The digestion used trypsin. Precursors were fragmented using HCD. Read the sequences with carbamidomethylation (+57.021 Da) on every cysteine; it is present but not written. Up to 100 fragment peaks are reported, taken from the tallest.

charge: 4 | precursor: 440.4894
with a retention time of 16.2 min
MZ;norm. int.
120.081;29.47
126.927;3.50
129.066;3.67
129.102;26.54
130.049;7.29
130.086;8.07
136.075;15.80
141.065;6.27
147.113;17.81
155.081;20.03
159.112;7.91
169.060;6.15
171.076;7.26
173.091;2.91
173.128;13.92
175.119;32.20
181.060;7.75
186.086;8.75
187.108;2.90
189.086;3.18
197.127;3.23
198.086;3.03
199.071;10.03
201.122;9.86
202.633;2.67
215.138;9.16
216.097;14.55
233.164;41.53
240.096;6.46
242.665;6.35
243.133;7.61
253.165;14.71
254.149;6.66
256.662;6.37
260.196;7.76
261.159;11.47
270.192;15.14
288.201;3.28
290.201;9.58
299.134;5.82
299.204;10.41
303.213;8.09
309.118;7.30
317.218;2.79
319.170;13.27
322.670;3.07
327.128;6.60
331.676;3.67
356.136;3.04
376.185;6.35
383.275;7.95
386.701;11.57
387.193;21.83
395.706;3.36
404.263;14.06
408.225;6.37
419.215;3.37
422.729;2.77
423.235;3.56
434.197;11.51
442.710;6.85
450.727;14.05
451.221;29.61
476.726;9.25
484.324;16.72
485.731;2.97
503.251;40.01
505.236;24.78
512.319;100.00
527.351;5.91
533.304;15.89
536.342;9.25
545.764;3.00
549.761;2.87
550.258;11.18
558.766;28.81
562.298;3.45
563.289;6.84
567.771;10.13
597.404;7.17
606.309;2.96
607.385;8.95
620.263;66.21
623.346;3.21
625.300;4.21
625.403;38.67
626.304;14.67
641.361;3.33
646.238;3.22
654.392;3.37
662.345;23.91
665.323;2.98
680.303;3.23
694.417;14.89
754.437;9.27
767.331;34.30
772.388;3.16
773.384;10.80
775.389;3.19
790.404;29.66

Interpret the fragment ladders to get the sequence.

The precursor m/z of 440.4894 at charge 4+ translates to a neutral mass of 1757.928 Da.

y series, C-terminal end first, starting from the mass of water plus a proton (19.018):
y1 175.119: +156.101 = R
y2 303.213: +128.094 = K
y3 404.263: +101.050 = T
y4 533.304: +129.041 = E
y5 662.345: +129.041 = E
y6 790.404: +128.059 = Q
Last y ion to MH+: 968.53 = a gap, left open

b ions: N-terminus first, starting mass one proton (1.007):
b2 270.192: +269.185 = a gap, perhaps L/I + R
b3 383.275: +113.083 = L/I
b4 512.319: +129.044 = E
b5 625.403: +113.084 = L/I
b6 754.437: +129.034 = E

Between the cleavages of b 754.437 and y 790.404, by the precursor mass: 215.10 = a gap, perhaps N + T, or Q + S

Together the steps give [269.185 Da]LELE[215.10 Da]QEETKR, with each open stretch written as its mass. L is written for L/I.

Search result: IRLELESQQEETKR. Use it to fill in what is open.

Gap 269.185 -> IR (269.185)
Gap 215.10 -> SQ (215.091)
Its calculated mass is 1757.927 Da, and the precursor gives 1757.928.

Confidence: 0.99
Ions assigned:
* 175.119 = y_1
* 198.086 = internal-SQ-H2O
* 202.633 = y_3++
* 215.138 = internal-LE-CO
* 216.097 = internal-SQ
* 243.133 = internal-LE
* 253.165 = b_2-NH3
* 256.662 = b_4++
* 270.192 = b_2
* 303.213 = y_2
* 322.670 = y_5-H2O++
* 331.676 = y_5++
* 383.275 = b_3
* 386.701 = y_6-H2O++
* 387.193 = y_6-NH3++
* 395.706 = y_6++
* 404.263 = y_3
* 450.727 = y_7-H2O++
* 451.221 = y_7-NH3++
* 484.324 = a_4
* 503.251 = y_8++
* 512.319 = b_4
* 533.304 = y_4
* 558.766 = y_9-H2O++
* 567.771 = y_9++
* 597.404 = a_5
* 607.385 = b_5-H2O
* 625.403 = b_5
* 662.345 = y_5
* 754.437 = b_6
* 772.388 = y_6-H2O
* 773.384 = y_6-NH3
* 790.404 = y_6